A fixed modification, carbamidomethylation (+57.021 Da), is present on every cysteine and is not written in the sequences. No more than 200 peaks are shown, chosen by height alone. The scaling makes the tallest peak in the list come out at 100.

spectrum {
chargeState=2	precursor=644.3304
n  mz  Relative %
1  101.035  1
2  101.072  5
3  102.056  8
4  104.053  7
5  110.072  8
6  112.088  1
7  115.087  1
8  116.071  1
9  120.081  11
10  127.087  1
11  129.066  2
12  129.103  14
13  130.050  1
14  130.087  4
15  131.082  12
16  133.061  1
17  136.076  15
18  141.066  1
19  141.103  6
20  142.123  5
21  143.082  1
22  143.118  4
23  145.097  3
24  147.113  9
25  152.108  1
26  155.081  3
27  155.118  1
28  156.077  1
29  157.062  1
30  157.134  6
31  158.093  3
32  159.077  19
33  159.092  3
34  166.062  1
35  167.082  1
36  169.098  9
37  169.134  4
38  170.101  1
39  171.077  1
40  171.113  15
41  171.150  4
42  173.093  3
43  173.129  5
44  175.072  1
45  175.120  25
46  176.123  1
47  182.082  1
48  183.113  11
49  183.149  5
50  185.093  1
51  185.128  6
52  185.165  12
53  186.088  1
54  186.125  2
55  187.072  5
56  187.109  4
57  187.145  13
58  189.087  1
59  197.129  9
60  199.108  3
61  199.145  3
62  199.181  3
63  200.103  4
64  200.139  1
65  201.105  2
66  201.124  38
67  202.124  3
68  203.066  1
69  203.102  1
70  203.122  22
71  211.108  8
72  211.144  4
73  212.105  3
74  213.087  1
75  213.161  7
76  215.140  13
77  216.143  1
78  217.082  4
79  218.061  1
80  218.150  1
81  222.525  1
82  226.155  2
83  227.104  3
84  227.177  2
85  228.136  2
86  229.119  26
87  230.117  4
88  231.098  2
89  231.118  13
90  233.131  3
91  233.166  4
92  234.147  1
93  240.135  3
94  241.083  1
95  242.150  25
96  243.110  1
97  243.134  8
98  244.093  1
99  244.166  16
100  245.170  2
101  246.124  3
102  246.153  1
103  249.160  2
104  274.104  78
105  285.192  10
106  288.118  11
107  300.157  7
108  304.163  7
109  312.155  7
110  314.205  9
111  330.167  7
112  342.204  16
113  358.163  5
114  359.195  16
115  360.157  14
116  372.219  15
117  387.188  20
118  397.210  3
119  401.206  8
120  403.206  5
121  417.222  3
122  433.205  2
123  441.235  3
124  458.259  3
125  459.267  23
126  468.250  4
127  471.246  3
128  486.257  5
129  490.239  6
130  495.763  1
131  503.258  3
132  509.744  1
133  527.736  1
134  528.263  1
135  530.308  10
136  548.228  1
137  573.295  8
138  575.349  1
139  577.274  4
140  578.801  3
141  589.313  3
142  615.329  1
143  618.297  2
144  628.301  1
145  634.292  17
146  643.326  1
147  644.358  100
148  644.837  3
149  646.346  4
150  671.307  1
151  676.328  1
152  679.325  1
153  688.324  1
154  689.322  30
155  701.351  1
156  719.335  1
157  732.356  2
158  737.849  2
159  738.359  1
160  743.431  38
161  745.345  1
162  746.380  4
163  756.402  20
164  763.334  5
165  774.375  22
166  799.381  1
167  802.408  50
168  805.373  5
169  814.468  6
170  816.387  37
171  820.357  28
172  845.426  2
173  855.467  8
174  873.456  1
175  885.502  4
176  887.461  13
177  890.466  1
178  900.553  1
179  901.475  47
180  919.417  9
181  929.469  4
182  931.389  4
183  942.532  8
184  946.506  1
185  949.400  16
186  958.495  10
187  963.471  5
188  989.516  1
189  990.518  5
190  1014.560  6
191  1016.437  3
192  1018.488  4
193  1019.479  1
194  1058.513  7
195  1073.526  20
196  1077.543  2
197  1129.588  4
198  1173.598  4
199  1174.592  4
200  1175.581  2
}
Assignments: 175.120 (y1 +R), 417.222 (y3 +QN), 530.308 (y4 +L), 774.375 (y6 +ED), 887.461 (y7 +L), 958.495 (y8 +A), 1073.526 (y9 +D), 215.140 (b2 +IT), 330.167 (b3 +D), 401.206 (b4 +A), 158.093 (y1-NH3), 628.301 (y5-NH3), 528.263 (y9-H2O^2), 197.129 (b2-H2O), 312.155 (b3-H2O), 187.145 (a2), 101.072 (imm(Q)), 102.056 (imm(E)), 112.088 (imm(R-NH3)), 176.123 (y1 iso1), 216.143 (b2 iso1)
Candidate: ITDALEDLQNR, highly likely, 90%
Modifications: none | Formula: C53H90N16O21 | Error: -0.3 ppm | Matched intensity: 12% | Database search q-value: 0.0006 | From protein: alpha-1,2-Mannosidase (SMACR_03674, A0A8S9A1U4) | Observed mass: 1286.646 Da | Order not shown by the fragments: I1-T2, E6-D7, Q9-N10

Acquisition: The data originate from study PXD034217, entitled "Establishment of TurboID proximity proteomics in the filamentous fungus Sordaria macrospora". Organism(s): Sordaria macrospora. Peptides were produced with trypsin as the protease. Source instrument: Q Exactive HF. Where isotope peaks gave a fragment's charge, it was converted to its singly charged m/z.